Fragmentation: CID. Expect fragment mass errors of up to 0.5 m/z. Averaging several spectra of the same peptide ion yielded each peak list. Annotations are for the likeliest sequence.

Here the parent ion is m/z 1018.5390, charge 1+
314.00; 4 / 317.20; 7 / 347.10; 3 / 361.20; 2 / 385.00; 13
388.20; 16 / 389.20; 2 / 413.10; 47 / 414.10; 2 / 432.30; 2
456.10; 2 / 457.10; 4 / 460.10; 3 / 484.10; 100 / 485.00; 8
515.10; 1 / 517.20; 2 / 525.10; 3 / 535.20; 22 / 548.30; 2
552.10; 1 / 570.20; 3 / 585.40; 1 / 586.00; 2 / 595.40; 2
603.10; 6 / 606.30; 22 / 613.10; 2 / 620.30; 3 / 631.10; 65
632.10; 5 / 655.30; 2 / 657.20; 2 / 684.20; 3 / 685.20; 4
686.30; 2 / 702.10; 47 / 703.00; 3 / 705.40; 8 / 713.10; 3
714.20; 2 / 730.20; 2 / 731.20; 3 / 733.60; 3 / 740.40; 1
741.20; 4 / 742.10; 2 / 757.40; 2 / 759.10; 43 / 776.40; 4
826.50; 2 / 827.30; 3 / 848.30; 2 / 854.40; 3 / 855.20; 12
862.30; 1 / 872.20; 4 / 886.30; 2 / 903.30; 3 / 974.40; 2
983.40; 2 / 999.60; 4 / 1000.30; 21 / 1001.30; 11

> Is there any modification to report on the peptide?
Yes, it bears cyclisation to pyroglutamate on Q1.

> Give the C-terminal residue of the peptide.
K, lysine.

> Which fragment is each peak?
388.20 y4, 535.20 y5, 606.30 y6, 413.10 b4, 484.10 b5, 631.10 b6, 702.10 b7, 759.10 b8, 1000.30 parent-H2O, 389.20 y4 iso1, 414.10 b4 iso1, 485.00 b5 iso1, 632.10 b6 iso1, 703.00 b7 iso1

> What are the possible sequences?
Q(-17.03)MAVAFAGLK
Confidence: 99%

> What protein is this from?
Pyridoxal phosphate homeostasis protein (yggS, P67080), residues 182 to 191.

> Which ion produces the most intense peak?
The signal at m/z 484.10 corresponds to b5, namely the first 5 residues (QMAVA), charge 1+.

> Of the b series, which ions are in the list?
b4, b5, b6, b7 and b8.

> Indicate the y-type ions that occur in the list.
y4, y5 and y6.